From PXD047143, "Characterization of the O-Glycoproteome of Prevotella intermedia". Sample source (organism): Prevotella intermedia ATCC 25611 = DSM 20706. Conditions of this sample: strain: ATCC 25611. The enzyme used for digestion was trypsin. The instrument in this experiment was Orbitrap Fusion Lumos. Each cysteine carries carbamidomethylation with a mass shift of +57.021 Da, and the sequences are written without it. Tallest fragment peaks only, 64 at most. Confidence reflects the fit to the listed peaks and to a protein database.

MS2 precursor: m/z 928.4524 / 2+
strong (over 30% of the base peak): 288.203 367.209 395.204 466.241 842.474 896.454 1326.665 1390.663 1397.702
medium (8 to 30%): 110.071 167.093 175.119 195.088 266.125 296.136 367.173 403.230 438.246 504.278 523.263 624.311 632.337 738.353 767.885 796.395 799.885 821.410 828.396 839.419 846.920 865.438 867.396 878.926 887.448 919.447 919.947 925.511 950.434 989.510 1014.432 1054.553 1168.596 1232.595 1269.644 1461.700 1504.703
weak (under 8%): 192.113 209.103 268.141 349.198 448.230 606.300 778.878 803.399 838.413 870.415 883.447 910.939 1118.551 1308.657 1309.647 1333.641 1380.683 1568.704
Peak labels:
- y1 +R, 175.119
- y2 +L, 288.203
- y3 +D, 403.230
- y4 +T, 504.278
- y5 +Q, 632.337
- y7 +PL, 842.474
- y8 +M[Oxidation], 989.510
- y9 +E, 1118.551
- y10 +N, 1232.595
- y11 +T, 1333.641
- y12 +G, 1390.663
- y13 +A, 1461.700
- y14^2+ +H, 799.885
- y15^2+ +G, 828.396
- y16^2+ +T, 878.926
- b4, 395.204
- b5 +A, 466.241
- b6 +G, 523.263
- b7 +T, 624.311
- b8 +N, 738.353
- b9 +E, 867.396
- b10 +M[Oxidation], 1014.432
- b15, 1568.704
- y8-CH4SO, 925.511
- y9-CH4SO, 1054.553
- y10-CH4SO, 1168.596
- y11-CH4SO, 1269.644
- y12-CH4SO, 1326.665
- y13-CH4SO, 1397.702
- y14-CH4SO^2+, 767.885
- y15-CH4SO^2+, 796.395
- y16-CH4SO^2+, 846.920
- b5-H2O, 448.230
- b7-H2O, 606.300
- b10-CH4SO, 950.434
- b15-CH4SO, 1504.703
- a4, 367.209
- a5, 438.246
- p-CH4SO^2+, 896.454
- p-H2O^2+, 919.447
- p-NH3^2+, 919.947
- internal GH-CO, 167.093
- internal GH, 195.088
- internal HA, 209.103
- internal GHA, 266.125
- internal TGH, 296.136
- internal TGHA, 367.173
- immonium H, 110.071
Peptide: VTGHAGTNEM[Oxidation]PLQTDLR, 99%
Modifications: oxidation on M10
Molecular formula: C76H126N24O28S
Monoisotopic mass: 1854.8894 Da
Matched intensity: 88%
Backbone bonds with an ion: 15 of 16
Precursor neutral mass: 1854.890 Da
Order not shown by the fragments: P11-L12